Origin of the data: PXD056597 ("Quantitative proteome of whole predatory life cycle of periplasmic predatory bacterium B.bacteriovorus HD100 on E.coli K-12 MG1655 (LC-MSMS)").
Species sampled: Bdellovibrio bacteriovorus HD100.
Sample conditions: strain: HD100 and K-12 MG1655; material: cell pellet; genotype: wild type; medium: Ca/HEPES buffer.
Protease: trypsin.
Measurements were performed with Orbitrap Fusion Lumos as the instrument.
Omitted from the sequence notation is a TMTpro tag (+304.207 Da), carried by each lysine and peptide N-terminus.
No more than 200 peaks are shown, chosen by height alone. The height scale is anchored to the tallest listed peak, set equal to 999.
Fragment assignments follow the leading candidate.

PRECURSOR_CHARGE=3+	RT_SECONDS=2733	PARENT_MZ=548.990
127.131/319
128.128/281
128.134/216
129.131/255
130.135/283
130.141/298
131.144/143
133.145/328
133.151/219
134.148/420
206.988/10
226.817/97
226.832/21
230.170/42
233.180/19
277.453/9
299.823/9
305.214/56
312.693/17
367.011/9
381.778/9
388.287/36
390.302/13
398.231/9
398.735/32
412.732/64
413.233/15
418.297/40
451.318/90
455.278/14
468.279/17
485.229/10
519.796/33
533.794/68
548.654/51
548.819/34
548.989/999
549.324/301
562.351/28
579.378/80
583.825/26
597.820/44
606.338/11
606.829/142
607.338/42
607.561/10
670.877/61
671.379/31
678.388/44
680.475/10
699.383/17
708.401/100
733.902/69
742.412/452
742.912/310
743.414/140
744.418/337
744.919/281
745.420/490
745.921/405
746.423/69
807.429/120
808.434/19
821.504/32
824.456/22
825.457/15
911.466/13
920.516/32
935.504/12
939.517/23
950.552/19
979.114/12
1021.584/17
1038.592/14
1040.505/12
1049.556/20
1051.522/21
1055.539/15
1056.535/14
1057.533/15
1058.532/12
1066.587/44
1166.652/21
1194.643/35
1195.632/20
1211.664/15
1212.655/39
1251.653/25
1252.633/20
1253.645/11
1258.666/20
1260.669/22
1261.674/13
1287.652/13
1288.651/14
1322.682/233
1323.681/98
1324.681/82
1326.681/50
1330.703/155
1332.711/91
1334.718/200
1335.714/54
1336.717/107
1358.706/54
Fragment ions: 451.32 -> y1, 579.38 -> y2, 821.50 -> y4, 950.55 -> y5, 1021.58 -> y6, 468.28 -> b1, 312.69 -> b2 2+, 824.46 -> b4, 412.73 -> b4 2+, 1066.59 -> b6, 533.79 -> b6 2+, 1194.64 -> b7, 597.82 -> b7 2+, 562.35 -> y2-NH3, 678.39 -> b3-NH3, 807.43 -> b4-NH3, 920.52 -> b5-NH3, 1049.56 -> b6-NH3, 1038.59 -> a6, 1166.65 -> a7, 548.99 -> precursor 3+, 305.21 -> intact tag, 127.13 -> reporter, 128.13 -> reporter, 128.13 -> reporter, 129.13 -> reporter, 130.14 -> reporter, 130.14 -> reporter, 131.14 -> reporter, 133.15 -> reporter, 133.15 -> reporter, 134.15 -> reporter, 413.23 -> b4 2+ iso1, 549.32 -> precursor 3+ iso1, 808.43 -> b4-NH3 iso1, 825.46 -> b4 iso1
Candidates:
  YRAELEQK [99%]
Modifications: only the fixed ones | Elemental formula: C61[13C]14H123N15[15N]4O21 | Calculated mass: 1643.9492 Da | Explained intensity: 50% | Measured neutral mass: 1643.948 Da | Order not fixed by the main ion series: L5-E6